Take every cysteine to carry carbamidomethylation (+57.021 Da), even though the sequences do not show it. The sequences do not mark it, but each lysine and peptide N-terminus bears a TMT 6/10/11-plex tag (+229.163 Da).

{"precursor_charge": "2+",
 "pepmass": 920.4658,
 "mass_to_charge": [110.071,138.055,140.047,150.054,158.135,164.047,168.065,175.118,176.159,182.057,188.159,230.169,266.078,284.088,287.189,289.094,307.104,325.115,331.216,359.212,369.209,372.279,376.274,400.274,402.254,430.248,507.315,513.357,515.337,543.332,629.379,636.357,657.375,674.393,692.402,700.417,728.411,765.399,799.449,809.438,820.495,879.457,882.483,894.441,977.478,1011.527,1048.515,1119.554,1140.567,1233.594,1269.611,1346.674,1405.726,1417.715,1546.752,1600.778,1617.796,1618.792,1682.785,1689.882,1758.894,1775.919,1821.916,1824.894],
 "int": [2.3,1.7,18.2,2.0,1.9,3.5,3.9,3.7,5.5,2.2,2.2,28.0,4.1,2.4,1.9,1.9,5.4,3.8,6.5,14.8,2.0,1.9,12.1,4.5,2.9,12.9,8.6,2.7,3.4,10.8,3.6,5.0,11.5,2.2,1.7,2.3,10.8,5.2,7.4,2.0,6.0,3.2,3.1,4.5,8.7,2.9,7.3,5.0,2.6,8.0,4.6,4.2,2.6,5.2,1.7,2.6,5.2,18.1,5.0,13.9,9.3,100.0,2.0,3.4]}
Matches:
- EALNAAM(ox)EEEMK (0.99)
Molecular formula: C71[13C]8H132N16[15N]2O27S2
Theoretical neutral mass: 1838.9160 Da
Mass error: +0.6 ppm
Intensity explained: 44%
Bonds covered: 11 of 11
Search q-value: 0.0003
Protein: Pyruvate dehydrogenase E1 component subunit beta (NEMVEDRAFT_v1g236978, A7S6S9)
Location: 41-52
Measured neutral mass: 1838.917 Da
Order not shown by the fragments: none
Assignments: tag ion 230.169, a(1) 331.216, b(1) 359.212, y(1) 376.274, a(2) 402.254, b(2) 430.248, y(2) 507.315, a(3) 515.337, b(3) 543.332, a(4) 629.379, y(3) 636.357, b(4) 657.375, a(5) 700.417, b(5) 728.411, y(4) 765.399, b(6) 799.449, b(7)-CH4SO 882.483, y(5) 894.441, y(6)-CH4SO 977.478, b(8)-CH4SO 1011.527, y(7)-CH4SO 1048.515, y(8)-CH4SO 1119.554, b(9)-CH4SO 1140.567, y(9)-CH4SO 1233.594, b(10)-CH4SO 1269.611, y(10)-CH4SO 1346.674, y(11)-CH4SO 1417.715

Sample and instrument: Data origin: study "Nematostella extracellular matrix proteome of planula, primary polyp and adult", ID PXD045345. The material is from Nematostella vectensis. The sample: material: decellularized mesoglea (extracellular matrix). Proteins were cut into peptides with trypsin. Acquired on Q Exactive.